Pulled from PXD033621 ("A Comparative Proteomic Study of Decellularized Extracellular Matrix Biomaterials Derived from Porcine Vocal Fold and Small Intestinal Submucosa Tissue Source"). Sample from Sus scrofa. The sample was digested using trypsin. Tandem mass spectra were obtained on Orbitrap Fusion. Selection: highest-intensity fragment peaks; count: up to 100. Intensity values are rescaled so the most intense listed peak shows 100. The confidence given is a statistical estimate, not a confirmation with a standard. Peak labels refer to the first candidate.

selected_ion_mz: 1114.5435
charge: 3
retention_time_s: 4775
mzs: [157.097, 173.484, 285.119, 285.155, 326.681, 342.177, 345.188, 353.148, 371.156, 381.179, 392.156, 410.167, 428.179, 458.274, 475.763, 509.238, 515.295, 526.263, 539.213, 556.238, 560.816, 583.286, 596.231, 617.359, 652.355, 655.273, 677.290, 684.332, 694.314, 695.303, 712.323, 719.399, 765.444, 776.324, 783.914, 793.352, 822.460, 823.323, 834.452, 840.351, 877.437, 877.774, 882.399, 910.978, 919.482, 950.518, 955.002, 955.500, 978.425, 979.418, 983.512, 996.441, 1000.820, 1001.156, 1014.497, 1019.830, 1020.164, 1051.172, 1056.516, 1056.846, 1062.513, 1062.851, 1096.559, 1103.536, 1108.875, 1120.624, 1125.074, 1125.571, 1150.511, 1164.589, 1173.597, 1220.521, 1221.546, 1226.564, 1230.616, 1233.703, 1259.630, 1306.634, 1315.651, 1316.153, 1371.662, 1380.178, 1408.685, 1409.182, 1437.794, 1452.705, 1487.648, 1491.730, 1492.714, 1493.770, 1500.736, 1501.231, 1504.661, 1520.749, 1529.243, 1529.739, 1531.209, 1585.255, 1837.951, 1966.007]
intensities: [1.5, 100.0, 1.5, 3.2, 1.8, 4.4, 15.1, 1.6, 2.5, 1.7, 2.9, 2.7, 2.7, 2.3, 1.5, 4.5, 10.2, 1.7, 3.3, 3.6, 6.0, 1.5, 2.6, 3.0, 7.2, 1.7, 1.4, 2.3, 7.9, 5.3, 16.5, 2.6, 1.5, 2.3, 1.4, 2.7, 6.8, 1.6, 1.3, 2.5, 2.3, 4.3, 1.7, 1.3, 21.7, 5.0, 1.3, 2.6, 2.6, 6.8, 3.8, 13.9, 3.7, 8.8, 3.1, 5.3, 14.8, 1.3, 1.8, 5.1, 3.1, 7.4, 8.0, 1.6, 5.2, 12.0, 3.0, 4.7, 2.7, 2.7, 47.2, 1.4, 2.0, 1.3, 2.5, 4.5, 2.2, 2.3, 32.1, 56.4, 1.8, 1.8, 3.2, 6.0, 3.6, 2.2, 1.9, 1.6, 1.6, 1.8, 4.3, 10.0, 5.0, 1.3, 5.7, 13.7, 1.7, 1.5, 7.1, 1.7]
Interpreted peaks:
157.097,b2
285.119,int(P[Oxidation]GN)
285.155,b3
326.681,y6^2+
342.177,b4
345.188,y3
371.156,int(PSGE)
381.179,int(PGPE)
458.274,y4
475.763,y9^2+
509.238,b6-NH3
515.295,y5
526.263,b6
560.816,y11^2+
583.286,b7
617.359,y12^2+
652.355,y6
684.332,a8
694.314,b8-H2O
695.303,b8-NH3
712.323,b8
719.399,y14^2+
765.444,y7
783.914,y15^2+
822.460,y8
834.452,y16^2+
882.399,b10
910.978,y18-NH3^2+
919.482,y18^2+
950.518,y9
955.002,y19^2+
955.500,y19^2+ M+1
978.425,b11-H2O
979.418,b11-NH3
983.512,y20^2+
996.441,b11
1019.830,y32^3+
1020.164,y32^3+ M+1
1062.513,y33^3+
1062.851,y33^3+ M+1
1096.559,y22^2+
1108.875,prec-NH3^3+
1120.624,y11
1125.074,y23^2+
1125.571,y23^2+ M+1
1150.511,b13
1164.589,y24-H2O^2+
1173.597,y24^2+
1230.616,y25^2+
1233.703,y12
1306.634,y27-H2O^2+
1315.651,y27^2+
1316.153,y27^2+ M+1
1371.662,y28-NH3^2+
1380.178,y28^2+
1408.685,y29^2+
1409.182,y29^2+ M+1
1437.794,y14
1487.648,b17-NH3
1491.730,y31-H2O^2+
1500.736,y31^2+
1501.231,y31^2+ M+1
1504.661,b17
1529.243,y32^2+
1529.739,y32^2+ M+1
1837.951,y18
1966.007,y20
First choice: GVQGPSGEP[Oxidation]GNPGPEGAP[Oxidation]GTEGFIGLQGLHGLP[Oxidation]GR
Estimated probability: 75%
Precursor neutral mass: 3340.609 Da